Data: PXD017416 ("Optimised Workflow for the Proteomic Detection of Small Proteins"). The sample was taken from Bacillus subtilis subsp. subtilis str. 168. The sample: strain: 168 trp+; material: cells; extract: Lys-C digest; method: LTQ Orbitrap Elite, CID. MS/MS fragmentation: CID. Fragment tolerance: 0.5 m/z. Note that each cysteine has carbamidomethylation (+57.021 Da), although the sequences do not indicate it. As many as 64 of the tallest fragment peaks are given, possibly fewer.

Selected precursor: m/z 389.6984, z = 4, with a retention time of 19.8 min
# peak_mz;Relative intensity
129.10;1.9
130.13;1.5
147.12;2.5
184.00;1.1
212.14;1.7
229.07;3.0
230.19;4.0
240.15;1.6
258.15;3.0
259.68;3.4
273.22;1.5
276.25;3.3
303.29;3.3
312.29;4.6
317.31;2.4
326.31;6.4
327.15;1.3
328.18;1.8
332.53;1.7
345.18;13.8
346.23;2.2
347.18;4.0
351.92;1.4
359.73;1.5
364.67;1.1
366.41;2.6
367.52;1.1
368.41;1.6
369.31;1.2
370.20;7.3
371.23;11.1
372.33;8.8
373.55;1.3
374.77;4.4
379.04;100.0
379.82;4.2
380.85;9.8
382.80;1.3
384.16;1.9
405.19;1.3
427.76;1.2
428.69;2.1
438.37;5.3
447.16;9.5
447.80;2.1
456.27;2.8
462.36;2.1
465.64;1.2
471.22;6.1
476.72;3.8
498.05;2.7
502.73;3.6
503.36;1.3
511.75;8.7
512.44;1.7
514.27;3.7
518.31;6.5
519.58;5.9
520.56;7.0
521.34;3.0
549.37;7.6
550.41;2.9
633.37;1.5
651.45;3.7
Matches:
- [Carbamyl]-TKDERVEHLEEK - 0.40
- TK[Carbamyl]DERVEHLEEK - 0.10
These differ only in where the modification sits.
Precursor neutral mass: 1554.764 Da
Matched peaks under the best match: [(147.12, "y(1)"), (276.25, "y(2)"), (518.31, "y(4)"), (370.20, "b(3)-H2O"), (371.23, "b(3)-NH3")]